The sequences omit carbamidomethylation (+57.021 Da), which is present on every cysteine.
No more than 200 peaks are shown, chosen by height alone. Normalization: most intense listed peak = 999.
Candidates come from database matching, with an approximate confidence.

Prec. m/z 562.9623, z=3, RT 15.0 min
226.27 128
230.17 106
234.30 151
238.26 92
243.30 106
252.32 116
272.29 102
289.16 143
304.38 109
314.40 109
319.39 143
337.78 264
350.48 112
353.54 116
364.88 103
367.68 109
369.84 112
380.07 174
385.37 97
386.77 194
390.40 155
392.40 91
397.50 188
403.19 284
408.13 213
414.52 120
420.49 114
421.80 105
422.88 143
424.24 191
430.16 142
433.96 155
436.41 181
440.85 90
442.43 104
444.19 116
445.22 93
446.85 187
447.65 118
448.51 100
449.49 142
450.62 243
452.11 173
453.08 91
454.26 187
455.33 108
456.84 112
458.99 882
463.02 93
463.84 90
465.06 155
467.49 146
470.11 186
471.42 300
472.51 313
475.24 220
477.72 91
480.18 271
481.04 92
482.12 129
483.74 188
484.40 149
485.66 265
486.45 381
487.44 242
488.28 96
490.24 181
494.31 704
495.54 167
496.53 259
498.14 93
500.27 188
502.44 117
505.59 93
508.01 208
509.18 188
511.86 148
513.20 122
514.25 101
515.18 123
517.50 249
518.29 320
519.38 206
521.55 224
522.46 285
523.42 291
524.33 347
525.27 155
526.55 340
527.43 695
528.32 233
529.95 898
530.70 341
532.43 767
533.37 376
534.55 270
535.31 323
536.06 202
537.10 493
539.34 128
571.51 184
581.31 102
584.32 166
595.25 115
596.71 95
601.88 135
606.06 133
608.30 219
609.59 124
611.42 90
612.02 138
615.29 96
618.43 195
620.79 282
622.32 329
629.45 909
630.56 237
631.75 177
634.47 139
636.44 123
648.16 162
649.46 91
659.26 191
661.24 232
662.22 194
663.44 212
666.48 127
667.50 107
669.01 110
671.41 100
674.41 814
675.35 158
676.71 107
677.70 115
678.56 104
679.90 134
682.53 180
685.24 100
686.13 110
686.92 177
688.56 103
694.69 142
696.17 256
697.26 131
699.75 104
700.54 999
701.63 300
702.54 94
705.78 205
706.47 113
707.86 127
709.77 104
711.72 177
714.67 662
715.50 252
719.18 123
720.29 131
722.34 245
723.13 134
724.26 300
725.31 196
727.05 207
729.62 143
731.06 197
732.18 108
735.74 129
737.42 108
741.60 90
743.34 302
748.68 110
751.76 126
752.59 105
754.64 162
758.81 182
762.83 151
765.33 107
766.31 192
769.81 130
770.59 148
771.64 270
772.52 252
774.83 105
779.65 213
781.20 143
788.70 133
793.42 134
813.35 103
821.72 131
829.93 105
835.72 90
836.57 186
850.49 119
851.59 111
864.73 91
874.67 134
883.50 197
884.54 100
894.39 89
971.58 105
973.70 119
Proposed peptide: AR[+10.0083]ELGHNQAASASAQR[+10.0083] (prob. 99%)
Formula: C54[13C]12H111N19[15N]8O24
Precursor mass error: +11.3 ppm
Intensity explained: 16%
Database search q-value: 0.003
Protein: Nuclear mitotic apparatus protein 1 (Numa1, E9Q7G0)
Residues: 1171-1186
Observed mass: 1685.865 Da
Ion assignments: {"238.26": "b2", "458.99": "b8++", "471.42": "y4", "494.31": "b9++", "529.95": "b10++", "629.45": "y6", "630.56": "y6 M+1", "674.41": "b6", "675.35": "b6 M+1", "700.54": "y7", "701.63": "y7 M+1"}

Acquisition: The sample was sourced from Mus musculus. Conditions of this sample: material: embryonic stem cells; silac mix: empty vector IP (light) vs Tet1 FLAG IP (heavy). The protease here was trypsin. Fragmentation by CID; spectra measured on LTQ Orbitrap Velos. Fragments were measured at unit resolution, so match them within 0.5 m/z.